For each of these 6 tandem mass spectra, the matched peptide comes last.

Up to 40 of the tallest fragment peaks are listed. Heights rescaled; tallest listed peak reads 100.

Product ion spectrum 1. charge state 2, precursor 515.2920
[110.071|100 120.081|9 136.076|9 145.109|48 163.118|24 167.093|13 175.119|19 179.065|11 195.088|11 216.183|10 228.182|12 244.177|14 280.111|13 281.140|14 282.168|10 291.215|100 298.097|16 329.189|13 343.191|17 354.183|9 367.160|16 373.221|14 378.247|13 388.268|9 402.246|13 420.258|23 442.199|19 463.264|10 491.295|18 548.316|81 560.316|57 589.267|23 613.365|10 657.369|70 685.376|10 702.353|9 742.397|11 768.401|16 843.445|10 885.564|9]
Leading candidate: [+144.1021]-VEPPGDK[+144.1021], 0.98
PTMs: an iTRAQ 4-plex tag on the N-terminus and an iTRAQ 4-plex tag on K7 | Formula: C40[13C]6H76N10[15N]2O14 | Precursor error: -5.0 ppm | Organism: Mus musculus
Matched peaks: y1+ = 291.215; y5+ = 657.369; y4+ = 560.316; whole tag = 145.109; y6-H2O+ = 768.401; PPGD internal = 367.160; b2+ = 373.221; b1+ = 244.177; y5++ = 329.189; a1+ = 216.183; y3+ = 463.264

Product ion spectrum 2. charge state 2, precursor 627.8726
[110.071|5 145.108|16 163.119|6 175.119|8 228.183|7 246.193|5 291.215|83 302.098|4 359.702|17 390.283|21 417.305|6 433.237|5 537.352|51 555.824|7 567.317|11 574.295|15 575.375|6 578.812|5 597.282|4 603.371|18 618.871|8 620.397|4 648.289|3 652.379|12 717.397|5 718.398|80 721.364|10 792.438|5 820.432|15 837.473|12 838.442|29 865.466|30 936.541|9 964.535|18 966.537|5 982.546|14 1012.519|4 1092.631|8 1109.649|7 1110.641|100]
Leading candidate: [+144.1021]-K[+144.1021]GEDFVK[+144.1021], 0.99
PTMs: an iTRAQ 4-plex tag on the N-terminus, an iTRAQ 4-plex tag on K1 and an iTRAQ 4-plex tag on K7 | Formula: C49[13C]9H95N12[15N]3O15 | Precursor error: -3.1 ppm | Organism: Mus musculus
Matched peaks: y1+ = 291.215; b4+ = 718.398; y3+ = 537.352; b5+ = 865.466; y6+ = 838.442; y2+ = 390.283; b6+ = 964.535; b3+ = 603.371; b4++ = 359.702; whole tag = 145.108; y6-H2O+ = 820.432; a5+ = 837.473; y4+ = 652.379; a6+ = 936.541; p-H2O++ = 618.871; a3+ = 575.375; b1+ = 417.305; b5++ = 433.237; GED internal = 302.098

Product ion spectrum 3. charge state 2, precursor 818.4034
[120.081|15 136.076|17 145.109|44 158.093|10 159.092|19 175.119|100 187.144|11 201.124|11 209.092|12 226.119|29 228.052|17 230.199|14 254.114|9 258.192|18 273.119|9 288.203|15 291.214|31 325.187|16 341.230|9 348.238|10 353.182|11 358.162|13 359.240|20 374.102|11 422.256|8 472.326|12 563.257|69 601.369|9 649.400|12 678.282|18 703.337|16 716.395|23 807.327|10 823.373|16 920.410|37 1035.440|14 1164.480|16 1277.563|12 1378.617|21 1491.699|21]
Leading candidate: [+144.1021]-LTLEDLEDSWDR, 0.99
PTMs: an iTRAQ 4-plex tag on the N-terminus | Formula: C68[13C]3H110N17[15N]O26 | Precursor error: +0.8 ppm | Organism: Mus musculus
Matched peaks: y1+ = 175.119; y4+ = 563.257; whole tag = 145.109; y7+ = 920.410; b5+ = 716.395; y11+ = 1378.617; b2+ = 359.240; imm(W) = 159.092; y5+ = 678.282; b1+ = 258.192; y9+ = 1164.480; y8+ = 1035.440; a1+ = 230.199; LED internal = 358.162; y10+ = 1277.563; b3+ = 472.326; y1-NH3+ = 158.093; y6+ = 807.327; b4+ = 601.369; b2-H2O+ = 341.230; y2-NH3+ = 273.119

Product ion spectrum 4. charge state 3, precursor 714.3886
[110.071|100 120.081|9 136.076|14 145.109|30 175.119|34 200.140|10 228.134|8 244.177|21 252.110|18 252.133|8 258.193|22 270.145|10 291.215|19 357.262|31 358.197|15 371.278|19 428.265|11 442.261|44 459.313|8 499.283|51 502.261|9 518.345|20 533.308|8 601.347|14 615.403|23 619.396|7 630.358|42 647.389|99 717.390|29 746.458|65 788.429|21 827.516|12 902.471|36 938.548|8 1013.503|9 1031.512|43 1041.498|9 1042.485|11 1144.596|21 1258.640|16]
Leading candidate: [+144.1021]-LLFEVHNIENASPATVSR, 0.99
PTMs: an iTRAQ 4-plex tag on the N-terminus | Formula: C92[13C]3H153N26[15N]O29 | Precursor error: +1.9 ppm | Organism: Mus musculus
Matched peaks: imm(H) = 110.071; b4+ = 647.389; b5+ = 746.458; b7++ = 499.283; b6++ = 442.261; y10+ = 1031.512; y6+ = 630.358; y9+ = 902.471; y1+ = 175.119; whole tag = 145.109; y7+ = 717.390; b1+ = 258.193; y8+ = 788.429; y11+ = 1144.596; b3+ = 518.345; b2+ = 371.278; HN internal = 252.110; y12+ = 1258.640; PAT internal = 270.145; NI-CO internal = 200.140; y10-H2O+ = 1013.503; imm(F) = 120.081; NI internal = 228.134; y5+ = 533.308; PAT-H2O internal = 252.133; a4+ = 619.396

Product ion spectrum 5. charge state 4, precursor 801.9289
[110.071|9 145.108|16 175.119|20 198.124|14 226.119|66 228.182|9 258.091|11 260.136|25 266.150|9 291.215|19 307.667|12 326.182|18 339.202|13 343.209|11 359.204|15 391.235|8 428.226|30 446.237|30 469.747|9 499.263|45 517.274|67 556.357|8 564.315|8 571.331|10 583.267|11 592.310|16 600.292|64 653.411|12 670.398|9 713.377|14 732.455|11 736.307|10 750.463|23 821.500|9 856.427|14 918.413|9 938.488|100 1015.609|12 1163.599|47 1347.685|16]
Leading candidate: [+144.1021]-DVSAPPPVSK[+144.1021]PPAPTQPSPQPQIPC[+57.0215]PAR, 0.90
PTMs: an iTRAQ 4-plex tag on the N-terminus, an iTRAQ 4-plex tag on K10 and carbamidomethylation on C25 | Formula: C137[13C]6H230N38[15N]2O41S | Precursor error: -4.4 ppm | Organism: Mus musculus
Matched peaks: y8+ = 938.488; b4+ = 517.274; QP internal = 226.119; y5+ = 600.292; y10+ = 1163.599; b4-H2O+ = 499.263; b3+ = 446.237; b3-H2O+ = 428.226; b1+ = 260.136; PPPVSK[+144.1021] internal = 750.463; y1+ = 175.119; y3-NH3+ = 326.182; y12+ = 1347.685; PPAPTQ internal = 592.310; whole tag = 145.108; b2+ = 359.204; y6+ = 713.377; QP-CO internal = 198.124; PQI internal = 339.202; PPVSK[+144.1021] internal = 653.411; y5-NH3+ = 583.267; PC[+57.0215] internal = 258.091; y3+ = 343.209; APP internal = 266.150; y8++ = 469.747; PVSK[+144.1021] internal = 556.357; PQPQI internal = 564.315; PPPV internal = 391.235

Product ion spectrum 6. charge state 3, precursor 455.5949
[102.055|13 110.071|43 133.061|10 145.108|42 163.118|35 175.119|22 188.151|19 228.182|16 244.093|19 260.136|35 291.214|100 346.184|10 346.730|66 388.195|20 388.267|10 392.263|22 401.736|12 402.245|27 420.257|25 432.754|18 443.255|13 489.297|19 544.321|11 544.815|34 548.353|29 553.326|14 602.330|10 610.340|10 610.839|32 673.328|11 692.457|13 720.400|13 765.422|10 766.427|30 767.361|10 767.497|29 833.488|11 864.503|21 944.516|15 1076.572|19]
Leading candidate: [+144.1021]-ENIGK[+144.1021]EDK[+144.1021], 0.85
PTMs: an iTRAQ 4-plex tag on the N-terminus, an iTRAQ 4-plex tag on K5 and an iTRAQ 4-plex tag on K8 | Formula: C50[13C]9H101N14[15N]3O19 | Precursor error: -3.2 ppm | Organism: Mus musculus
Matched peaks: y1+ = 291.214; whole tag = 145.108; y5+ = 864.503; b2+ = 388.195; y6++ = 489.297; y5++ = 432.754; imm(E) = 102.055

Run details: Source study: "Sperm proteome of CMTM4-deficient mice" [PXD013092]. The sample comes from Mus musculus. Recorded for this sample: material: sperm; itraq mix: Cmtm4 knockout and wild type. The protease used was trypsin. Tandem mass spectra were obtained on Q Exactive.